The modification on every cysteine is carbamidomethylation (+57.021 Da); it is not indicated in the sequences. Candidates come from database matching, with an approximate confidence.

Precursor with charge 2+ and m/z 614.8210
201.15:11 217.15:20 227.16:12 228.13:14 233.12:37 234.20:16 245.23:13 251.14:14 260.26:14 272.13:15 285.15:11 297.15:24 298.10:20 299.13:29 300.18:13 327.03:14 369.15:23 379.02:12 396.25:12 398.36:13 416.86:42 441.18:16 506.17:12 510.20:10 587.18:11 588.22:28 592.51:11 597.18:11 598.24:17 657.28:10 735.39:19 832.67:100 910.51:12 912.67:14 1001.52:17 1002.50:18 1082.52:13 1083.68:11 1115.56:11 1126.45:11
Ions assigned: 228.13 is b2, 260.26 is y2, 510.20 is y4, 657.28 is y5, 1001.52 is y8, 1082.52 is b9, 1083.68 is b9 isotope, 1115.56 is y9
Possible sequences:
1. LNDNDFHILK	90%
Modifications: none
Molecular formula: C55H85N15O17
Calculated monoisotopic mass: 1227.6248 Da
Precursor error: +2.2 ppm
Explained intensity: 14%
Bond coverage: 6 of 9
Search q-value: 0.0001

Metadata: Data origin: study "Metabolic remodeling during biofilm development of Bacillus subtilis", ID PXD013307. Sampled organism(s): Bacillus subtilis subsp. subtilis NCIB 3610 = ATCC 6051 = DSM 10. Conditions of this sample: strain: NCIB 3610; material: pellicle biofilm cells; time: 32 h. The enzyme used for digestion was trypsin. Fragmentation used: HCD. Expect fragment mass errors of up to 0.5 m/z.